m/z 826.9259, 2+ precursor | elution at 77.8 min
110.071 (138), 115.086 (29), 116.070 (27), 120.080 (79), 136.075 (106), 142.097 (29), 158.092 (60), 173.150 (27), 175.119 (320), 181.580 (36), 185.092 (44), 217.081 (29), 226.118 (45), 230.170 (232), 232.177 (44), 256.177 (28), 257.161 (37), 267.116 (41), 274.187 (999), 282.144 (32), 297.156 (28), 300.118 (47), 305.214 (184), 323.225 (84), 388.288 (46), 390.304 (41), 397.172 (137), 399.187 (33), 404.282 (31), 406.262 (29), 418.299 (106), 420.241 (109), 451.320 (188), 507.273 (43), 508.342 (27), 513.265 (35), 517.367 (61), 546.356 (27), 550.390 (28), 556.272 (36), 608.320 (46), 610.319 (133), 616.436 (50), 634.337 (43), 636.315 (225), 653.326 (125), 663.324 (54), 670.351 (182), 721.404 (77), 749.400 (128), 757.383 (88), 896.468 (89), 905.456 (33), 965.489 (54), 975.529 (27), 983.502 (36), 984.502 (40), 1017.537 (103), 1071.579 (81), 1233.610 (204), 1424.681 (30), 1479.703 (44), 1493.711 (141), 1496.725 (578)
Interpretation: (tmtpro)-DSELFSPPSDVR 99%
PTMs: a TMTpro tag on the N-terminus
Chemical formula: C66[13C]7H114N16[15N]2O25
Theoretical neutral mass: 1651.8378 Da
Mass error: -0.3 ppm
Explained intensity: 57%
Bonds covered: 8 of 11
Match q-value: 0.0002
Source protein: tRNA (guanine(37)-N(1))-methyltransferase (Trmt5, Q9D0C4)
Protein positions: 62-73
Interpreted peaks:
| m/z | ion |
|---|---|
| 120.080 | F immonium |
| 158.092 | y1-NH3 |
| 175.119 | y1 |
| 185.092 | internal SP |
| 217.081 | internal SE |
| 256.177 | y2-H2O |
| 257.161 | y2-NH3 |
| 274.187 | y2 |
| 282.144 | internal SPP |
| 300.118 | internal PSD |
| 305.214 | whole tag |
| 397.172 | internal PPSD |
| 399.187 | internal PSDV |
| 420.241 | b1 |
| 507.273 | b2 |
| 556.272 | y5-NH3 |
| 608.320 | a3 |
| 636.315 | b3 |
| 653.326 | y6-NH3 |
| 670.351 | y6 |
| 721.404 | a4 |
| 749.400 | b4 |
| 757.383 | y7 |
| 896.468 | b5 |
| 965.489 | b6-H2O |
| 983.502 | b6 |
| 984.502 | b6 iso1 |
| 1017.537 | y9 |
| 1233.610 | y11 |

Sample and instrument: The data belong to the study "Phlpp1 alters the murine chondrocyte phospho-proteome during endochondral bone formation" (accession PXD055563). Taxon: Mus musculus. The sample: material: chondrocytes; extract: total protein (unenriched); fraction: 06. Proteolytic enzyme: trypsin. Acquisition was done on Orbitrap Fusion Lumos.